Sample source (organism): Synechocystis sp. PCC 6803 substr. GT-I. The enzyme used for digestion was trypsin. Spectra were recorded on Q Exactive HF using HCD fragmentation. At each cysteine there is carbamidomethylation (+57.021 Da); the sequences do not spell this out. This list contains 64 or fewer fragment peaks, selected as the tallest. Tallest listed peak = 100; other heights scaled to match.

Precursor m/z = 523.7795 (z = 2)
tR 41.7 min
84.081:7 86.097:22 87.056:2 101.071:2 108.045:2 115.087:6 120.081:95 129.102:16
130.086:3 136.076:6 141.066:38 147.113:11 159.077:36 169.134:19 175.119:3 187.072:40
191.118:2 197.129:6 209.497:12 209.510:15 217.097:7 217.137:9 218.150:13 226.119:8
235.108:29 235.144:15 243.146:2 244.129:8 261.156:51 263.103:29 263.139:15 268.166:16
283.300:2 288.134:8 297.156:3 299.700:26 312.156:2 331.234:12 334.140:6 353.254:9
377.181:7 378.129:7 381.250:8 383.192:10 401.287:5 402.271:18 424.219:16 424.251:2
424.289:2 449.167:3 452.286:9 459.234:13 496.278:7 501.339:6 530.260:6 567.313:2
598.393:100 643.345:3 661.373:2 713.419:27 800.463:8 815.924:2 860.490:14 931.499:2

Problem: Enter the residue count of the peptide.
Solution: 10 residues long.

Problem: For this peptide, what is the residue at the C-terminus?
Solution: Lysine (K).

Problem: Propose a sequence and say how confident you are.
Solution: ADFDPVAIAK (confidence 0.99)

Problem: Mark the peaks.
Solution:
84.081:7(imm(K-NH3)) 86.097:22(imm(L/I)) 87.056:2(n/a) 101.071:2(n/a) 108.045:2(n/a) 115.087:6(n/a) 120.081:95(imm(F)) 129.102:16(y1-H2O)
130.086:3(y1-NH3) 136.076:6(n/a) 141.066:38(n/a) 147.113:11(y1) 159.077:36(a2) 169.134:19(int(PV-CO)) 175.119:3(n/a) 187.072:40(b2)
191.118:2(n/a) 197.129:6(int(PV)) 209.497:12(n/a) 209.510:15(n/a) 217.097:7(n/a) 217.137:9(n/a) 218.150:13(y2) 226.119:8(n/a)
235.108:29(int(DF-CO)) 235.144:15(n/a) 243.146:2(n/a) 244.129:8(n/a) 261.156:51(n/a) 263.103:29(int(DF)) 263.139:15(n/a) 268.166:16(int(PVA))
283.300:2(n/a) 288.134:8(n/a) 297.156:3(n/a) 299.700:26(y6++) 312.156:2(int(DPV)) 331.234:12(y3) 334.140:6(b3) 353.254:9(n/a)
377.181:7(n/a) 378.129:7(int(DFD)) 381.250:8(int(PVAI)) 383.192:10(int(DPVA)) 401.287:5(n/a) 402.271:18(y4) 424.219:16(n/a) 424.251:2(n/a)
424.289:2(n/a) 449.167:3(b4) 452.286:9(int(PVAIA)) 459.234:13(n/a) 496.278:7(n/a) 501.339:6(y5) 530.260:6(n/a) 567.313:2(n/a)
598.393:100(y6) 643.345:3(n/a) 661.373:2(n/a) 713.419:27(y7) 800.463:8(n/a) 815.924:2(n/a) 860.490:14(y8) 931.499:2(n/a)

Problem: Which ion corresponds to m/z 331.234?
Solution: The peak at m/z 331.234 is assigned to y3, which represents the last 3 residues (IAK), charge 1+.

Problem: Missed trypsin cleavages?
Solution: None present.

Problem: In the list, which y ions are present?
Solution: y1, y2, y3, y4, y5, y6, y7 and y8.